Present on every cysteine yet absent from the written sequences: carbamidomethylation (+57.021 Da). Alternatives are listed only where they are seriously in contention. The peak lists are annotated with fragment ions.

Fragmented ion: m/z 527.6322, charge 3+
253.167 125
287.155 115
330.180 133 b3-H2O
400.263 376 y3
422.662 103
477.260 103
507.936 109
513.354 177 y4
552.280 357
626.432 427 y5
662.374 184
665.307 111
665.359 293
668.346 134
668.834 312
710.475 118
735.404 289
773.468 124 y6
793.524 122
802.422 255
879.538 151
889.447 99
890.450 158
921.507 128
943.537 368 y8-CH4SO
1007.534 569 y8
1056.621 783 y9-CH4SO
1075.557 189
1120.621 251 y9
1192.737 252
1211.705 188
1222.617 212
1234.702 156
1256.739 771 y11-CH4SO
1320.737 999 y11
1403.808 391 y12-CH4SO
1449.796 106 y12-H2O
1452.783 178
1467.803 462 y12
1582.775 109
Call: LFSILSM[Oxidation]M[Oxidation]LLRPK (secure, 99%)
Mods: oxidation on M7 and oxidation on M8
Chemical formula: C72H125N17O18S2
Mass error: -5.2 ppm
Intensity explained: 57%
Protein: Dynein axonemal assembly factor 5 (Dnaaf5, B9EJR8)
Measured neutral mass: 1579.875 Da
Residues the ladder does not order: S3-I4, S6-M7, R11-K13

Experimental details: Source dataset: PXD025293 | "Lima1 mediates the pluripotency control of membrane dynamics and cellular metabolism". The sample derives from Mus musculus. Sample conditions: treatment: proximity-dependent biotinylation of Lima1 interactors; extract: anti-biotin antibody enrichment of biotinylated peptides. The peptides come from proteins digested with trypsin. The experiment used timsTOF Pro as its mass spectrometer. Fragment peaks have been charge-reduced to 1+ wherever their charge could be determined.